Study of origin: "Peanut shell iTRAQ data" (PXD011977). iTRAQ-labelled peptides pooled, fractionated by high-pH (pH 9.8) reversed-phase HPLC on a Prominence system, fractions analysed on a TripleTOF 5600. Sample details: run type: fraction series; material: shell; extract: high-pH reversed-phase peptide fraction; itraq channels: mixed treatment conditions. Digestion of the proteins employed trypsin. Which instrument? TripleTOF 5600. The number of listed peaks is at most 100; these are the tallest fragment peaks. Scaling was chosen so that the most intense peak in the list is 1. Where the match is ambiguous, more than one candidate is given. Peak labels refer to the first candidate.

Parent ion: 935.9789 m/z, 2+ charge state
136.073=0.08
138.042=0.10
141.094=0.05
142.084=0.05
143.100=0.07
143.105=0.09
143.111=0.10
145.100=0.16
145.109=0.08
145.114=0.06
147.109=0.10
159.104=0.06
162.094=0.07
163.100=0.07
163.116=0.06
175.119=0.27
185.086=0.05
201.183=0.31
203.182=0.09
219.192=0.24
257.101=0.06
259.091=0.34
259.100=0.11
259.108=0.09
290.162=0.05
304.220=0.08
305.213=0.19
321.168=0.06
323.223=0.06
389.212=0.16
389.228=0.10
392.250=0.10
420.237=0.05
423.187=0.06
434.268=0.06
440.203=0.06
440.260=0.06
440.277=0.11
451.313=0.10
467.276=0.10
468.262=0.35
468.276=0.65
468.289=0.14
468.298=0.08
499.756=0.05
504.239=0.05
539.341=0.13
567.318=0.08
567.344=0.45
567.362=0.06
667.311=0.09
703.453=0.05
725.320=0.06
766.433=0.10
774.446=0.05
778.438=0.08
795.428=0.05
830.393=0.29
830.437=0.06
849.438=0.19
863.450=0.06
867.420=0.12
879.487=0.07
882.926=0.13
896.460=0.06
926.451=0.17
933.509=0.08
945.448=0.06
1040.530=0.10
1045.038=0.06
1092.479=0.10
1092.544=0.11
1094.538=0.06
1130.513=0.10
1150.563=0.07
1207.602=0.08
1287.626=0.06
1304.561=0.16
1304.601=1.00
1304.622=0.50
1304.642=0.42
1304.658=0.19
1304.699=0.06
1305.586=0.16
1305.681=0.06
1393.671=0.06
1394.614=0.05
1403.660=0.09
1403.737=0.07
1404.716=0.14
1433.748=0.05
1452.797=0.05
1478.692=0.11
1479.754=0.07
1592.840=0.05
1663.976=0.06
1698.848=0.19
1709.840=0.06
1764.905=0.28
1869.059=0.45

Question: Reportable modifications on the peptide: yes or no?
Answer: Yes, the following: an iTRAQ 8-plex tag on the N-terminus.

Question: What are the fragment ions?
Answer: 175.119 [y1 +R]; 389.212 [y3 +VD]; 504.239 [y4 +D]; 667.311 [y5 +Y]; 867.420 [y7 +SI]; 1304.622 [y12]; 1403.660 [y13 +V]; 468.276 [b1 +(+304.21)-Y]; 567.344 [b2 +V]; 778.438 [b5 +PGG]; 440.277 [a1]; 539.341 [a2]; 136.073 [immonium Y]; 305.213 [intact tag]

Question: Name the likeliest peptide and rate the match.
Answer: {"(+304.21)-YVPGGPESIYDVDR": "high, 99%"}